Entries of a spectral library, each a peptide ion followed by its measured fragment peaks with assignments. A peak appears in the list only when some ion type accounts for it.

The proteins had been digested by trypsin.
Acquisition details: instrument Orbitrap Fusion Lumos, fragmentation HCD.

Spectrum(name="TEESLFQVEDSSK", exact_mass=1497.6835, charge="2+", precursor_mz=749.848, data=[(939.440, 100, "y8"), (203.102, 67, "a2"), (231.097, 67, "b2"), (1139.556, 49, "y10"), (1268.597, 46, "y11"), (664.314, 38, "y6"), (565.245, 33, "y5"), (792.372, 28, "y7"), (1052.527, 27, "y9"), (775.346, 24, "y7-NH3"), (360.139, 21, "b3"), (436.203, 16, "y4"), (429.160, 14, "b4-H2O"), (447.172, 14, "b4"), (321.176, 13, "y3"), (774.360, 12, "y7-H2O"), (1250.585, 12, "y11-H2O"), (532.262, 8, "a5"), (560.254, 8, "b5"), (276.133, 7, "int FQ"), (213.087, 6, "b2-H2O"), (542.243, 6, "b5-H2O"), (201.123, 6, "int SL"), (234.143, 5, "y2"), (259.092, 5, "int EE"), (342.128, 5, "b3-H2O"), (389.216, 4, "int LFQ"), (129.102, 4, "y1-H2O"), (130.086, 4, "y1-NH3"), (241.080, 4, "int EE-H2O")])
Match confidence: 0.99